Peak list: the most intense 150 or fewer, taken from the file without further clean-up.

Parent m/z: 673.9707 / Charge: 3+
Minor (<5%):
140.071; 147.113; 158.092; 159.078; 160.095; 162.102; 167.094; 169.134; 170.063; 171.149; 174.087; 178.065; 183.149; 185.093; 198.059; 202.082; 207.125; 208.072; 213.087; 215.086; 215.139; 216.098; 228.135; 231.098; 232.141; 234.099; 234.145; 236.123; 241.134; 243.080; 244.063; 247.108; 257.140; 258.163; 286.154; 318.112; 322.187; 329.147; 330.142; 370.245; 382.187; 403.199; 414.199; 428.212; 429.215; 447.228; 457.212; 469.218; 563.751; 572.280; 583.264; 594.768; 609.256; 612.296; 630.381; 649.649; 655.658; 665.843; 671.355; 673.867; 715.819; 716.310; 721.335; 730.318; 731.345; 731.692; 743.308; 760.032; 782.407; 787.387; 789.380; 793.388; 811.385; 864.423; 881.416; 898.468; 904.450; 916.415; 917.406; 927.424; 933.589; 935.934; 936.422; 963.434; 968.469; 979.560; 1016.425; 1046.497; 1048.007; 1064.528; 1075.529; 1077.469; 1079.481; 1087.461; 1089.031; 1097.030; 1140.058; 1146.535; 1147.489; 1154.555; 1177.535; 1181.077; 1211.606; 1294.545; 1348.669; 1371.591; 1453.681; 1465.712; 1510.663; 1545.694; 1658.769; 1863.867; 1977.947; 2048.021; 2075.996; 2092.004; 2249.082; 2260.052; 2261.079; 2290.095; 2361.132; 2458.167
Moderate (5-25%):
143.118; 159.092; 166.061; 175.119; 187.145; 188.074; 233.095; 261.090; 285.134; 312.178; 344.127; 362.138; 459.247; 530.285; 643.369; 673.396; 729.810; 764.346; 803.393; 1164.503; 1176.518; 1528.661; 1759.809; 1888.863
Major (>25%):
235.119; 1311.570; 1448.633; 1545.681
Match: METIPHFSNC[Carbamidomethyl]C[Carbamidomethyl]LAFHR
Certainty: 99%
Other possibilities: none in contention
PTMs: carbamidomethylation on C10 and carbamidomethylation on C11 | Elemental formula: C87H130N26O24S3 | Monoisotopic mass: 2018.8913 Da | Intensity explained: 67% | Bonds covered: 15 of 15 | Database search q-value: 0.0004 | Measured neutral mass: 2018.890 Da | Stretches of unproven order: none
Assignments: 175.119 [y1]; 312.178 [y2]; 459.247 [y3]; 530.285 [y4]; 643.369 [y5]; 322.187 [y5^2]; 803.393 [y6]; 963.434 [y7]; 1077.469 [y8]; 1164.503 [y9]; 1311.570 [y10]; 1448.633 [y11]; 1545.681 [y12]; 1658.769 [y13]; 1759.809 [y14]; 1888.863 [y15]; 261.090 [b2]; 362.138 [b3]; 572.280 [b5]; 609.256 [b10^2]; 158.092 [y1-NH3]; 1147.489 [y9-NH3]; 1294.545 [y10-NH3]; 715.819 [y11-H2O^2]; 716.310 [y11-NH3^2]; 1528.661 [y12-NH3]; 764.346 [y12-H2O^2]; 935.934 [y15-H2O^2]; 936.422 [y15-NH3^2]; 243.080 [b2-H2O]; 344.127 [b3-H2O]; 457.212 [b4-H2O]; 233.095 [a2]; 174.087 [internal SN-CO]; 187.145 [internal TI-CO]; 202.082 [internal SN]; 207.125 [internal PH-CO]; 213.087 [internal ET-H2O]; 215.139 [internal TI]; 231.098 [internal ET]; 235.119 [internal PH]; 257.140 [internal HF-CO]; 285.134 [internal HF]; 382.187 [internal PHF]; 469.218 [internal PHFS]; 583.264 [internal PHFSN]; 234.099 [a2 M+1]; 236.123 [internal PH M+1]

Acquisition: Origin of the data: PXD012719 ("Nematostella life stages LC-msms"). This sample is of Nematostella vectensis origin. The sample was digested using trypsin. Spectra were acquired on Q Exactive. Note that fragments of known charge are reported as if singly charged.